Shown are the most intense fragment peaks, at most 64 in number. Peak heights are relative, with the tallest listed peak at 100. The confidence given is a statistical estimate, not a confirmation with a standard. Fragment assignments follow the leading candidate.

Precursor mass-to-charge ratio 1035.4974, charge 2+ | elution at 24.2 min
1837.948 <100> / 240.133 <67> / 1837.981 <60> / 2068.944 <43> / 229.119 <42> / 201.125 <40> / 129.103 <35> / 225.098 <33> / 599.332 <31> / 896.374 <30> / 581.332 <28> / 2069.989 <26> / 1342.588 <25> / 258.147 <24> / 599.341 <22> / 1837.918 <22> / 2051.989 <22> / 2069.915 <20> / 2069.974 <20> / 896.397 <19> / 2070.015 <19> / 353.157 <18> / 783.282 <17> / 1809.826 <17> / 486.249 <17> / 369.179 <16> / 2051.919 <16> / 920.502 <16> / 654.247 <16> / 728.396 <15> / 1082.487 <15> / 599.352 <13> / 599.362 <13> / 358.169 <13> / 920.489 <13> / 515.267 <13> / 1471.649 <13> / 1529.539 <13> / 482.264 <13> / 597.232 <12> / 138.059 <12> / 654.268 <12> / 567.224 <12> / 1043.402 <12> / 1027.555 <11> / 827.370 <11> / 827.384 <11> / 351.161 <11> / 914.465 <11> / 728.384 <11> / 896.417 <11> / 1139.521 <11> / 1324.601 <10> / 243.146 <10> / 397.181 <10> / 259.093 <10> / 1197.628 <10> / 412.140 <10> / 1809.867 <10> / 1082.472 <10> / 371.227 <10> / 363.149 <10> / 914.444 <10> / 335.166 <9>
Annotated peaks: b2 229.119; a2 201.125; y8-H2O 896.374; b5-H2O 581.332; y11 1342.588; b5 599.341; prec 2069.974; SHQ internal 353.157; b15 1809.826; b4 486.249; b3 358.169; y12 1471.649; y9 1043.402; b8 1027.555; y7 827.370; b7 914.465; b6 728.384; y11-H2O 1324.601; EKI internal 371.227
Best candidate: VEEKIEWLESHQDADIE, probability 0.99
Mods: none; Matched intensity: 29%; Bond coverage: 9 of 16; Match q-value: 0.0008; Source protein: Endoplasmic reticulum chaperone BiP (HSPA5, P11021); Protein positions: 598-614

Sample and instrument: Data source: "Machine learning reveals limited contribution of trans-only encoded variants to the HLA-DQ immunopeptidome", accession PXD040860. Sample organism: Homo sapiens. Sample details: run type: fraction series; strain: IHW09100; material: HLA-homozygous B lymphoblastoid cells; medium: RPMI with 15% fetal bovine serum and sodium pyruvate; extract: HLA-DQ-bound peptides (SPVL3 antibody affinity eluate); fraction: RP-HPLC fraction 21. No enzymatic digestion preceded the measurement of these peptides. The spectra were recorded on TripleTOF 5600.